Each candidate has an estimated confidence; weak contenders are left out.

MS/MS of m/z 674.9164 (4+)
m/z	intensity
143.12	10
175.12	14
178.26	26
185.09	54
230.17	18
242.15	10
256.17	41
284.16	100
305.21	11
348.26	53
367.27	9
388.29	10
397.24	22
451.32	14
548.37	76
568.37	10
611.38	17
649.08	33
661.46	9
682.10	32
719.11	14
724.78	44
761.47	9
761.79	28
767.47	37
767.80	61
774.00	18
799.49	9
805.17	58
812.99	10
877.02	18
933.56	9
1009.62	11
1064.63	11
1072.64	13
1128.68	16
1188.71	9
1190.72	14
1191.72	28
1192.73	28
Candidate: [Acetyl]-AAVLQQVLERPELNK[TMTpro]LPK[TMTpro]
Conf.: near certain
Lower-ranked matches: none
Calculated mass: 2695.6246 Da
Mass error: +4.4 ppm
Cleavages seen: 12 of 17
Protein: Nucleoprotein TPR (Tpr, F6ZDS4)
Residues: 76-93
Residues whose order the peaks leave open: A1-A2, P11-K15
What each peak is:
143.12	10	?
175.12	14	?
178.26	26	?
185.09	54	b2
230.17	18	?
242.15	10	internal LQ
256.17	41	a3
284.16	100	b3
305.21	11	intact tag
348.26	53	?
367.27	9	?
388.29	10	?
397.24	22	b4
451.32	14	y1
548.37	76	y2
568.37	10	y9+++
611.38	17	y10+++
649.08	33	y11+++
661.46	9	y3
682.10	32	y12+++
719.11	14	?
724.78	44	y13+++
761.47	9	?
761.79	28	?
767.47	37	y14+++
767.80	61	y14+++ isotope
774.00	18	y8++
799.49	9	?
805.17	58	y15+++
812.99	10	?
877.02	18	?
933.56	9	?
1009.62	11	?
1064.63	11	?
1072.64	13	?
1128.68	16	?
1188.71	9	?
1190.72	14	?
1191.72	28	?
1192.73	28	?

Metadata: The sample material stems from Mus musculus. The sample: material: heart. Proteolytic enzyme: trypsin. Instrument used: Orbitrap Fusion Lumos. Fragmentation used: HCD.